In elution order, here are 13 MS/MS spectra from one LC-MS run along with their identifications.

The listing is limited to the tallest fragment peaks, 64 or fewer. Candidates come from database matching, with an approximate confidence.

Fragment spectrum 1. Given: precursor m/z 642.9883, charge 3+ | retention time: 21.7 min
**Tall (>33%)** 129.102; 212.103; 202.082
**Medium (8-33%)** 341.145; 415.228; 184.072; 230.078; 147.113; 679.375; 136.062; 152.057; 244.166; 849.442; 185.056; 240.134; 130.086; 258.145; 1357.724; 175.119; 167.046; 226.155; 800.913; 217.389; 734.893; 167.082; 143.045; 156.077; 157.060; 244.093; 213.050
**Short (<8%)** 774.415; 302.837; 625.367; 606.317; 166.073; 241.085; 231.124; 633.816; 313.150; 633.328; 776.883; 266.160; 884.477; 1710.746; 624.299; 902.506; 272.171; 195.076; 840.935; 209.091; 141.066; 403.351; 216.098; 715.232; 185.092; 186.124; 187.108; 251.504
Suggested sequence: NDPNEPTEKKRENVEK, 90%
Mods: none; Formula: C79H131N25O31; Bonds covered: 7 of 15; Measured neutral mass: 1925.943 Da
Assignments: y1-H2O = 129.10, a2 = 202.08, int(PNE) = 341.15, b2 = 230.08, y1 = 147.11, y11++ = 679.38, y14++ = 849.44, y1-NH3 = 130.09, y2-H2O = 258.15, y11 = 1357.72, y13++ = 800.91, y12-H2O++ = 734.89, b2-NH3 = 213.05, y6 = 774.42, b13++ = 776.88, y7 = 902.51, y14-NH3++ = 840.94

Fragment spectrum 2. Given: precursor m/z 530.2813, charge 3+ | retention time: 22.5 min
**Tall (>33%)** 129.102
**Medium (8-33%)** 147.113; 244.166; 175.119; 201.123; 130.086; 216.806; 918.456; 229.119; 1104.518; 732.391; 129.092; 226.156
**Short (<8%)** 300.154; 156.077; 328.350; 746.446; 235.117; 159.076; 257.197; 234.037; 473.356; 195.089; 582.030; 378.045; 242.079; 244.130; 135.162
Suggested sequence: KKVEADGENDRTVK, 90%
Mods: none; Formula: C65H113N21O25; Bonds covered: 5 of 13; Measured neutral mass: 1587.822 Da
Assignments: b2++ = 129.10, y1 = 147.11, int(TV) = 201.12, y1-NH3 = 130.09, y8 = 918.46, int(VE) = 229.12, y10 = 1104.52, y6 = 732.39, int(VEA) = 300.15, b2 = 257.20

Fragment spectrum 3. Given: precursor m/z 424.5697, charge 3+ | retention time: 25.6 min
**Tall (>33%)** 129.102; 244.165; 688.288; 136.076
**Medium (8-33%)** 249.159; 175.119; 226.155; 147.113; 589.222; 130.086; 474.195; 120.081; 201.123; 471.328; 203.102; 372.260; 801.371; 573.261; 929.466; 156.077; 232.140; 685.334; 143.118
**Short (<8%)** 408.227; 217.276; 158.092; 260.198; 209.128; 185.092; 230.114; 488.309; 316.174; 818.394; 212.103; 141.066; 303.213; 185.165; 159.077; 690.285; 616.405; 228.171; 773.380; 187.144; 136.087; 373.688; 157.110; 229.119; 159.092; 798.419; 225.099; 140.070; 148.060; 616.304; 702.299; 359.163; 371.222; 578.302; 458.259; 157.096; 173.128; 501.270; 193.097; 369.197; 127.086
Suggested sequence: VDRSDDIVKPK, 99%
Mods: none; Formula: C54H94N16O19; Bonds covered: 6 of 10; Measured neutral mass: 1270.687 Da
Assignments: y1-H2O = 129.10, y2 = 244.17, b6 = 688.29, y2-H2O = 226.16, y1 = 147.11, y1-NH3 = 130.09, int(DRSD) = 474.20, y4 = 471.33, y3 = 372.26, b7 = 801.37, b5 = 573.26, a7 = 773.38, y10-NH3++ = 578.30

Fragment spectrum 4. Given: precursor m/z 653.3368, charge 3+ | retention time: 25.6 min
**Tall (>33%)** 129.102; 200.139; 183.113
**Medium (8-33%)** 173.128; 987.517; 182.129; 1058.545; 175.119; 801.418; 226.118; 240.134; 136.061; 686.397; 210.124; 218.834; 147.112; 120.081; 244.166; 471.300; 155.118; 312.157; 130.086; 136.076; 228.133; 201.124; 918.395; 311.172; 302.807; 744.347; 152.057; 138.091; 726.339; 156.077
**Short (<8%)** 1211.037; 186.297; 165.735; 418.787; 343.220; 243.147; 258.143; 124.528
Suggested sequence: QVTVDDNKASVDNTARPK, 90%
Mods: none; Formula: C80H136N26O31; Bonds covered: 8 of 17; Measured neutral mass: 1956.989 Da
Assignments: y1-H2O = 129.10, a2 = 200.14, y9 = 987.52, y10 = 1058.55, y7 = 801.42, int(ASV-H2O) = 240.13, y6 = 686.40, b2-H2O = 210.12, y1 = 147.11, y2 = 244.17, y4 = 471.30, b3-NH3 = 312.16, y1-NH3 = 130.09, b2 = 228.13, b3-H2O = 311.17, b14++ = 744.35, int(ASV) = 258.14

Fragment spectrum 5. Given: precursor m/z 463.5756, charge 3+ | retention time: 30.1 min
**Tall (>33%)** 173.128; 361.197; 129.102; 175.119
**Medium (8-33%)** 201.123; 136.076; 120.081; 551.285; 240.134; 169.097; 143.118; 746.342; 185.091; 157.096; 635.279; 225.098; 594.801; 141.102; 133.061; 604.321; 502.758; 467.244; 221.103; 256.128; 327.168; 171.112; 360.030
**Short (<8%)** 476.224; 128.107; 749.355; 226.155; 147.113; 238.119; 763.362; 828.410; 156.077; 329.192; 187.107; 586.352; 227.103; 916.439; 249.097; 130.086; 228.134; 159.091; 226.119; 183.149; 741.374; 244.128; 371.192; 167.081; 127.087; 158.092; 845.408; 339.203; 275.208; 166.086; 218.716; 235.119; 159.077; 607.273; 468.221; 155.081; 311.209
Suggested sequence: SLSPAAVSEESRR, 99%
Mods: none; Formula: C56H97N19O22; Bonds covered: 6 of 12; Measured neutral mass: 1387.705 Da
Assignments: a2 = 173.13, y1 = 175.12, b2 = 201.12, y10++ = 551.29, int(PAA) = 240.13, y6-NH3 = 746.34, y11++ = 594.80, y9++ = 502.76, y8++ = 467.24, int(SPA) = 256.13, int(SPAA) = 327.17, int(SPA-H2O) = 238.12, y6 = 763.36, y8-NH3 = 916.44, y1-NH3 = 158.09, y7-NH3 = 845.41, int(PAAV) = 339.20

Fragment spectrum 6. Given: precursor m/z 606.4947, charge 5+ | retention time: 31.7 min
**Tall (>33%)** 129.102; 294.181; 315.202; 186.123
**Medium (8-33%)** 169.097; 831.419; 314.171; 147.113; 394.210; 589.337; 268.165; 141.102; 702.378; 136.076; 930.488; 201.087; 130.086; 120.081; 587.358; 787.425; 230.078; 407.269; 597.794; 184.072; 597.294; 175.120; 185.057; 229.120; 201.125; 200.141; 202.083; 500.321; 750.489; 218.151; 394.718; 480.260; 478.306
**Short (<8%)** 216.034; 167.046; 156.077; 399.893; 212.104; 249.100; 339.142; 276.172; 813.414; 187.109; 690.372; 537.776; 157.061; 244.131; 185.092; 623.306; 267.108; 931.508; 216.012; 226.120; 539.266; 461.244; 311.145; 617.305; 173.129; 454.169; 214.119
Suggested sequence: NDGGSHISSPNYHEHAKPAVVEDSGKPAK, 90%
Mods: none; Formula: C129H198N40O45; Bonds covered: 10 of 28; Protein: Cell surface glycoprotein 1 (IFM60648_09231, A0ABQ1AZG0); Measured neutral mass: 3027.437 Da
Assignments: y1-H2O = 129.10, y6++ = 294.18, y3 = 315.20, y8 = 831.42, y1 = 147.11, int(PAV) = 268.17, y7 = 702.38, immonium Y = 136.08, y9 = 930.49, y1-NH3 = 130.09, y6 = 587.36, b2 = 230.08, y2-NH3 = 201.13, y2-H2O = 200.14, a2 = 202.08, y5 = 500.32, y2 = 218.15, y12+++ = 399.89, int(GGSH) = 339.14, y8-H2O = 813.41, y14-NH3++ = 690.37

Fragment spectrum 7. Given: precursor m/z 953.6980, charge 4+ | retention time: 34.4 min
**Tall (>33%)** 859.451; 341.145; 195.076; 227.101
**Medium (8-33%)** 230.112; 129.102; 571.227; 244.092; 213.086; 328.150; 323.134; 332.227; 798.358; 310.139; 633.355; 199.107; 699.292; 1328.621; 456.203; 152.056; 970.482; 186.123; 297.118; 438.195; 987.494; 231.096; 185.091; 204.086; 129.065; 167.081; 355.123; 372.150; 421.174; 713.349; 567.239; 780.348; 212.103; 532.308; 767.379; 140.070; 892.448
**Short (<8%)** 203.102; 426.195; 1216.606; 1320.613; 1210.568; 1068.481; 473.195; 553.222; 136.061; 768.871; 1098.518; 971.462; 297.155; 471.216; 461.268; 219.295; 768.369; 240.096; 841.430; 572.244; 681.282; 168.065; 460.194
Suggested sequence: ETQPETQDQVPTETPRGEEAAATETQQPETAEGKK, 90%
Mods: none; Formula: C156H251N45O66; Bonds covered: 10 of 34; Measured neutral mass: 3810.763 Da
Assignments: y8 = 859.45, b3-H2O = 341.15, y1-H2O = 129.10, b2-H2O = 213.09, int(PET) = 328.15, y3 = 332.23, int(PET-H2O) = 310.14, y6 = 633.36, int(PETQDQ) = 699.29, y25++ = 1328.62, b4 = 456.20, y9-NH3 = 970.48, b4-H2O = 438.20, y9 = 987.49, b2 = 231.10, int(QDQ) = 372.15, b5-H2O = 567.24, y5 = 532.31, a2 = 203.10, y11 = 1216.61, b19-NH3++ = 1068.48, int(TQDQ) = 473.20, y10-NH3 = 1098.52, int(QDQV) = 471.22, y4 = 461.27, y8-H2O = 841.43

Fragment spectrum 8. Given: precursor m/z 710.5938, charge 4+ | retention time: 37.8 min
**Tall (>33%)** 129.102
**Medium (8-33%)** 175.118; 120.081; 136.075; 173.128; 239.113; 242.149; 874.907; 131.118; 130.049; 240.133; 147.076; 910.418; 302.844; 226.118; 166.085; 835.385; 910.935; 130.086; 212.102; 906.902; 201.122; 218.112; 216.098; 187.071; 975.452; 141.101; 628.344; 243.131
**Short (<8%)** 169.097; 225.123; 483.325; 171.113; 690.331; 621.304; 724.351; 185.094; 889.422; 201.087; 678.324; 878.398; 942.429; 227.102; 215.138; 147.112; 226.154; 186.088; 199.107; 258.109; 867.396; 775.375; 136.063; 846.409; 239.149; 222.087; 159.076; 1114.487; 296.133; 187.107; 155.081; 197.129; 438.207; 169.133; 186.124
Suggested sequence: IQKLESQEAGEDENREYM(+15.99)LKQER, 90%
Mods: oxidation on M18; Formula: C117H191N35O45S; Bonds covered: 7 of 22; Measured neutral mass: 2838.346 Da
Assignments: y1 = 175.12, immonium Y = 136.08, b2 = 242.15, y14-CH4SO++ = 874.91, y14++ = 906.90, b2-NH3 = 225.12, b4 = 483.33, y13++ = 878.40, y15++ = 942.43, y18++ = 1114.49

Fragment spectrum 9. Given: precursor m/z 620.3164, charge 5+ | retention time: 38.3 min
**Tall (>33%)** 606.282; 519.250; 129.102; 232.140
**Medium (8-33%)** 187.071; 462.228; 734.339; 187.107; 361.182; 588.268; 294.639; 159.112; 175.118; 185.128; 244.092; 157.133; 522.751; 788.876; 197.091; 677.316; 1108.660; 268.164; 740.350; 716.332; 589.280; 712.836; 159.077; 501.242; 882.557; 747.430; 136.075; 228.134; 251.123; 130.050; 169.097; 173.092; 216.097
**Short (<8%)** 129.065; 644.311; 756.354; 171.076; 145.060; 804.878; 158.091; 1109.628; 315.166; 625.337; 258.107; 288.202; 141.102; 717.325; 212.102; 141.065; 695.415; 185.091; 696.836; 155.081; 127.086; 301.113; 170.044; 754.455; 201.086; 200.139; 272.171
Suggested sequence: VSVQLARKPEPAEAKAEGATSGGEGASGTEGR, 90%
Mods: none; Formula: C127H213N41O49; Bonds covered: 11 of 31; Protein: 28 kDa ribonucleoprotein, chloroplastic (ALT_6542, A0AAN4PS04); Measured neutral mass: 3096.546 Da
Assignments: y6 = 606.28, y5 = 519.25, y2 = 232.14, int(EG) = 187.07, y4 = 462.23, y8 = 734.34, b2 = 187.11, y3 = 361.18, y6-H2O = 588.27, y6-H2O++ = 294.64, a2 = 159.11, y1 = 175.12, int(LA) = 185.13, int(GGE) = 244.09, int(LA-CO) = 157.13, y7 = 677.32, b3-H2O = 268.16, y8-H2O = 716.33, int(AS) = 159.08, y5-H2O = 501.24, b8 = 882.56, int(VQ) = 228.13, y5-H2O++ = 251.12, b2-H2O = 169.10, int(AT) = 173.09, int(GAS) = 216.10, int(GA) = 129.07, int(SG) = 145.06, y1-NH3 = 158.09, int(SVQ) = 315.17, int(AEG) = 258.11, int(AS-H2O) = 141.07, int(AT-H2O) = 155.08, int(GGEG) = 301.11, b7 = 754.46, int(AE) = 201.09, int(AK) = 200.14

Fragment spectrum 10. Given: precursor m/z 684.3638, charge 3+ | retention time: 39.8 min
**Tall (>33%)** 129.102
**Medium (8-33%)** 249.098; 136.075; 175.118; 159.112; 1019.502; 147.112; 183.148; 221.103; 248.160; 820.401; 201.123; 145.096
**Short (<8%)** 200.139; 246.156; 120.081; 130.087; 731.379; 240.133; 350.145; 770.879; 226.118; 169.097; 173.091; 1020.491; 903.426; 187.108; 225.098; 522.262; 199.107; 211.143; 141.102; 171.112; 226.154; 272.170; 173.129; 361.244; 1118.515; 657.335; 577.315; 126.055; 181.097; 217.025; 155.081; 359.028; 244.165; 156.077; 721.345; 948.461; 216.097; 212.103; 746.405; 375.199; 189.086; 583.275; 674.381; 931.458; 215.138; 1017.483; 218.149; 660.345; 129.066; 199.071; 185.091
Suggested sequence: TAKPLPSSHLAQGGESELTK, 90%
Mods: none; Formula: C88H147N25O31; Bonds covered: 9 of 19; Protein: Bud site selection protein 6 (ALT_8275, A0AAN6BL71); Measured neutral mass: 2050.070 Da
Assignments: y1-H2O = 129.10, y10 = 1019.50, y1 = 147.11, y2 = 248.16, y8 = 820.40, a2 = 145.10, y1-NH3 = 130.09, y15++ = 770.88, b2 = 173.09, y3 = 361.24, y5 = 577.32, b2-H2O = 155.08, y9 = 948.46

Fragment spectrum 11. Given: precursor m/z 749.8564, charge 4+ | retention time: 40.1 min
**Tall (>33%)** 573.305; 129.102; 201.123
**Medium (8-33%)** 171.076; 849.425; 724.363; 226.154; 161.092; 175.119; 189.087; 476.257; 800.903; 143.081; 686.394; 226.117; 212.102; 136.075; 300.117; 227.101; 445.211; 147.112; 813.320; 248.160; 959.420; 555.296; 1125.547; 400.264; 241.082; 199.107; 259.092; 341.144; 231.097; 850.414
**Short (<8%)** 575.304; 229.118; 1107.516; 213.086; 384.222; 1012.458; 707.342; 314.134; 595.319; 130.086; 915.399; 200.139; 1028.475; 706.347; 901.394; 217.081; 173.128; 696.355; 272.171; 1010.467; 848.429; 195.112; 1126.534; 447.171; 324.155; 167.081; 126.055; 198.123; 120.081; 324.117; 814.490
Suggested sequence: STEEEPKGTPNEPPESSAEDAKLPPMTK, 90%
Mods: none; Formula: C126H202N32O50S; Bonds covered: 11 of 27; Measured neutral mass: 2995.396 Da
Assignments: y5 = 573.31, y1-H2O = 129.10, b2-H2O = 171.08, y16++ = 849.43, a2 = 161.09, b2 = 189.09, y4 = 476.26, y15++ = 800.90, y6 = 686.39, b3-H2O = 300.12, y1 = 147.11, y2 = 248.16, b9 = 959.42, y5-H2O = 555.30, int(PNE) = 341.14, int(PKGT) = 384.22, int(PES) = 314.13, int(PKGTPN) = 595.32, y1-NH3 = 130.09, y7+++ = 272.17, b4 = 447.17, int(EPP) = 324.16, y7 = 814.49

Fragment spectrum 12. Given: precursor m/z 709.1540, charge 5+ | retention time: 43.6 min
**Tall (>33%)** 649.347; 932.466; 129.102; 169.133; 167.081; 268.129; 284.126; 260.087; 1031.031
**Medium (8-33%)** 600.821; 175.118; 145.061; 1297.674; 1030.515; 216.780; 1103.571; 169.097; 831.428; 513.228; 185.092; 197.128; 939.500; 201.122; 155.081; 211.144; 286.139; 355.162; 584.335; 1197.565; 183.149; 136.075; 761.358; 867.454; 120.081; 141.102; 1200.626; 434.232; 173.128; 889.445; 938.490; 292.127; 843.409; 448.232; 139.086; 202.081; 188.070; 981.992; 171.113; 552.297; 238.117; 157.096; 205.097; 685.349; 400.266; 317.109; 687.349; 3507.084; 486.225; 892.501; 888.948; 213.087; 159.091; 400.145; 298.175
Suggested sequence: SGDPGVKTTPADAPSTPVSDSSLVRKETPSEAMAR, 90%
Mods: none; Formula: C147H245N43O56S; Bonds covered: 13 of 34; Protein: NADH dehydrogenase [ubiquinone] iron-sulfur protein 4, mitochondrial (ALT_4337, A0AAN5YRP0); Measured neutral mass: 3540.734 Da
Assignments: y17++ = 932.47, int(PST-H2O) = 268.13, b3 = 260.09, y1 = 175.12, b2 = 145.06, y19++ = 1030.52, y15++ = 831.43, b6 = 513.23, int(PST) = 286.14, int(PADA) = 355.16, int(PGVKTT) = 584.34, b13 = 1197.57, y7 = 761.36, y16++ isotope = 889.45, b9 = 843.41, y4 = 448.23, y18++ = 981.99, y19+++ = 687.35, y16++ = 888.95, int(TPV) = 298.18

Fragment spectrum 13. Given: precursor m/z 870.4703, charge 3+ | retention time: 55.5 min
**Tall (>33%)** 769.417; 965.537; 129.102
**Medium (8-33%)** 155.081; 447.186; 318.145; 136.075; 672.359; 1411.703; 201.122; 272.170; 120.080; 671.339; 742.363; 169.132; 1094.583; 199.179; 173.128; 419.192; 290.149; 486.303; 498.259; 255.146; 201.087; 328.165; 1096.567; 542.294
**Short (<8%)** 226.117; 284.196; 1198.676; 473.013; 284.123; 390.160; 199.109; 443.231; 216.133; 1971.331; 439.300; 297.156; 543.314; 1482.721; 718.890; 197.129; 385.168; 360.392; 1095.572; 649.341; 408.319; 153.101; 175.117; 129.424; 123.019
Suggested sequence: ISKKPPFTVEAPGYEPVPGETIPR, 90%
Mods: none; Formula: C121H189N29O35; Bonds covered: 9 of 23; Measured neutral mass: 2608.389 Da
Assignments: y7 = 769.42, y9 = 965.54, int(PG) = 155.08, int(PGYE) = 447.19, int(PGY) = 318.15, immonium Y = 136.08, y6 = 672.36, y13 = 1411.70, b2 = 201.12, y2 = 272.17, immonium F = 120.08, int(PPFTVE) = 671.34, int(PV-CO) = 169.13, y10 = 1094.58, a2 = 173.13, y4 = 486.30, y2-NH3 = 255.15, int(EA) = 201.09, int(PPFTV) = 542.29, int(APG) = 226.12, b11 = 1198.68, int(PGE) = 284.12, int(SK) = 216.13, b4-H2O = 439.30, int(PV) = 197.13, int(PGET) = 385.17, y1 = 175.12

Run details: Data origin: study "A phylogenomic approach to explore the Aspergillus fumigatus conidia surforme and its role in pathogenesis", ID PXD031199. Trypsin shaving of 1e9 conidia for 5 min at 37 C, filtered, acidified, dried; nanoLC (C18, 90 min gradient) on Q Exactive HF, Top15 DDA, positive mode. Sample conditions: material: conidial surface peptides (trypsin shaving); medium: potato dextrose agar. Protein cleavage by trypsin. Instrument used: Q Exactive HF.